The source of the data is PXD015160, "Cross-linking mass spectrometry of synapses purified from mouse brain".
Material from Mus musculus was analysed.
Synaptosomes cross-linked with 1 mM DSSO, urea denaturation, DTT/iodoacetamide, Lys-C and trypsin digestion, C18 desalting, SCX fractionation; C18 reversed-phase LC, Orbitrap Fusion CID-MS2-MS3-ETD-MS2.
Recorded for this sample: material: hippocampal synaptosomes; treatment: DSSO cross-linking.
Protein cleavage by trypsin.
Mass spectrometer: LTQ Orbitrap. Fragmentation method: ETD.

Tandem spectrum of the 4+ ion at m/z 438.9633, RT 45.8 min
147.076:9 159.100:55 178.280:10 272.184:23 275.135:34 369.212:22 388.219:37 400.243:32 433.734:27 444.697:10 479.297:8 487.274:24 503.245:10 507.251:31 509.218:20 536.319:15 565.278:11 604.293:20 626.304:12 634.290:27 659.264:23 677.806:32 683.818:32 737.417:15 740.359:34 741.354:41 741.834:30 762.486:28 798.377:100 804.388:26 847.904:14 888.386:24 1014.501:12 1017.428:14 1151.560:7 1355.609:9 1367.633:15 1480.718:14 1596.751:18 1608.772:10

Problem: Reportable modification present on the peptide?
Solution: Yes, the peptide has oxidation on M7.

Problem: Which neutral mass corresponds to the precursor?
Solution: Applying (m/z − 1.00728) × 4 yields 1751.824 Da.

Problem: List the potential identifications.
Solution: EQLDTHM(+15.99)ELHSQLR
Chance of being right: 99%
Lower-ranked matches: nothing close

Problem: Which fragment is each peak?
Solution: 159.100 = z1, 272.184 = z2, 400.243 = z3, 487.274 = z4, 737.417 = z6, 369.212 = z6++, 433.734 = z7++, 507.251 = z8++, 626.304 = z10++, 683.818 = z11++, 740.359 = z12++, 804.388 = z13++, 147.076 = c1, 275.135 = c2, 388.219 = c3, 503.245 = c4, 604.293 = c5, 741.354 = c6, 888.386 = c7, 444.697 = c7++, 1017.428 = c8, 509.218 = c8++, 634.290 = c10++, 677.806 = c11++, 741.834 = c12++, 798.377 = c13++, 1014.501 = z8+H, 1151.560 = z9+H, 1367.633 = z11+H, 1480.718 = z12+H, 1608.772 = z13+H

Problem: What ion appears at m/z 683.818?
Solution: At m/z 683.818 the ion is z11++, which denotes the last 11 residues (DTHMELHSQLR), charge 2+.

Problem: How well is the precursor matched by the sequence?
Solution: m/z (calc) = 438.9638; error = -1.1 ppm.